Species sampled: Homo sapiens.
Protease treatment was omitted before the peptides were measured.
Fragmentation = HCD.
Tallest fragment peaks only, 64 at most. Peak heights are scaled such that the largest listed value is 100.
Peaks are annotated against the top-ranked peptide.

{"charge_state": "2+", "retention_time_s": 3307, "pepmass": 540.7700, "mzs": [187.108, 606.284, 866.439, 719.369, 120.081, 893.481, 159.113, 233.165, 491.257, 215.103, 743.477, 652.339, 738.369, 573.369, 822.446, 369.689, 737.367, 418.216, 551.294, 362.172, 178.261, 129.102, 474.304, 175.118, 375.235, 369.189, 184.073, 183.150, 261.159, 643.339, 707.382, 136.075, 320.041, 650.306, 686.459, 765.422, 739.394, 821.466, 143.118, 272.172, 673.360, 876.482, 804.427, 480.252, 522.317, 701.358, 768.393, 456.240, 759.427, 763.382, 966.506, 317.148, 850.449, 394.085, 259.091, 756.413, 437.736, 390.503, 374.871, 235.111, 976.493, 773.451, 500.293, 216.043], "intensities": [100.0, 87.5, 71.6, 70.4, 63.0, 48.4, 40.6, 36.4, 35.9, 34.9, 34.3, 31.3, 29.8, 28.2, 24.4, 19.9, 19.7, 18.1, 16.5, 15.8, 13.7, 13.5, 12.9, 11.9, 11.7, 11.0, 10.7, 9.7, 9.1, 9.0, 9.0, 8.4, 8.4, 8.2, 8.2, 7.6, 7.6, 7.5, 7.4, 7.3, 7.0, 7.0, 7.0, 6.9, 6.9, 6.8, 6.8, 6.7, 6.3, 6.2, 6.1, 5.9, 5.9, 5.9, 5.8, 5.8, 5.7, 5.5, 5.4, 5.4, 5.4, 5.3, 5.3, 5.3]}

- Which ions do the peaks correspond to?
  175.118 y1, 491.257 y4, 606.284 y5, 719.369 y6, 866.439 y7, 215.103 b2, 362.172 b3, 701.358 y6-H2O, 187.108 a2, 233.165 internal FL-CO, 261.159 internal FL, 317.148 internal STQ, 120.081 imm F

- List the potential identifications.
  1) DVFLDSTQR 0.99
Another precursor seems to contribute: SVAGLTAAAYR [z=2] - 551.294 y5, 652.339 y6, 765.422 y7, 822.446 y8, 893.481 y9